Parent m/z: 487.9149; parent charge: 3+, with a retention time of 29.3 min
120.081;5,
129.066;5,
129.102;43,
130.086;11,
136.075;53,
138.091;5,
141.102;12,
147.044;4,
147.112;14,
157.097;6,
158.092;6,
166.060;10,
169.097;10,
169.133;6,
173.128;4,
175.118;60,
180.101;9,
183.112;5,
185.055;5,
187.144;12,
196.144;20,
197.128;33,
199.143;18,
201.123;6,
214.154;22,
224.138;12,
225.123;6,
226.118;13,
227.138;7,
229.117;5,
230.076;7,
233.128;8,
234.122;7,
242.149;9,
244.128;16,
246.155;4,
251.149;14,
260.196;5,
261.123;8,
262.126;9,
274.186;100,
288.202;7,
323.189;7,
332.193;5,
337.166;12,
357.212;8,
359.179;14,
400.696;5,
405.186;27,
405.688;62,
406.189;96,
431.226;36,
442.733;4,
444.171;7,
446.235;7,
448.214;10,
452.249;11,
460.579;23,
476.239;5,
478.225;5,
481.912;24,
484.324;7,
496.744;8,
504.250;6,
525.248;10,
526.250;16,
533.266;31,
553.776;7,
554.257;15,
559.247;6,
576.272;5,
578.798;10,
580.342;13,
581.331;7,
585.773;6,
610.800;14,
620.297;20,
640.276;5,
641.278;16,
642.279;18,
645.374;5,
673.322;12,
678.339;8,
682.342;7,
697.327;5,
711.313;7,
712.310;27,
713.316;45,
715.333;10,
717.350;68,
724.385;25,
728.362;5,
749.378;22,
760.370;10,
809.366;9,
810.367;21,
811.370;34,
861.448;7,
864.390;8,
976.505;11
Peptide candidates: {"QLLDKM[Oxidation]PSSGDVR": "near certain"}
Modified residues: oxidation on M6 | Chemical formula: C60H104N18O22S | Error: -4.4 ppm | Bond coverage: 10 of 12 | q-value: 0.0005 | Protein: NADH-quinone oxidoreductase subunit D (nuoD, A0A060HPD0) | Species: Nitrososphaera viennensis | Neutral mass: 1460.723 Da | Stretches of unproven order: Q1-L2, G10-D11
Annotation: 175.118 is y1 | 274.186 is y2 | 446.235 is y4 | 533.266 is y5 | 620.297 is y6 | 717.350 is y7 | 359.179 is y7++ | 864.390 is y8 | 496.744 is y9++ | 554.257 is y10++ | 610.800 is y11++ | 242.149 is b2 | 158.092 is y1-NH3 | 578.798 is y11-CH4SO++ | 224.138 is b2-H2O | 225.123 is b2-NH3 | 452.249 is b4-H2O | 580.342 is b5-H2O | 581.331 is b5-NH3 | 728.362 is b6-NH3 | 585.773 is b11-H2O++ | 214.154 is a2 | 481.912 is precursor-H2O+++ | 357.212 is internal LDK | 444.171 is internal PSSGD | 504.250 is internal LDKM[Oxidation]

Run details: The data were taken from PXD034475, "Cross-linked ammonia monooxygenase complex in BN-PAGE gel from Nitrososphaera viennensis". Species sampled: Nitrososphaera viennensis EN76. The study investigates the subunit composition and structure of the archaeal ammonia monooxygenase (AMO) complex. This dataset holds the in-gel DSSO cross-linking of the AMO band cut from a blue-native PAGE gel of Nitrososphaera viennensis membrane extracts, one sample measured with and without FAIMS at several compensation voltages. Experimental condition: strain: EN76; material: membrane protein complex (ammonia monooxygenase band); treatment: DSSO cross-linking; medium: freshwater medium with ammonium chloride and pyruvate, continuous culture; extract: DDM membrane extract, BN-PAGE band 7. Cleavage enzyme: trypsin. Instrument: Q Exactive HF; fragmentation: HCD.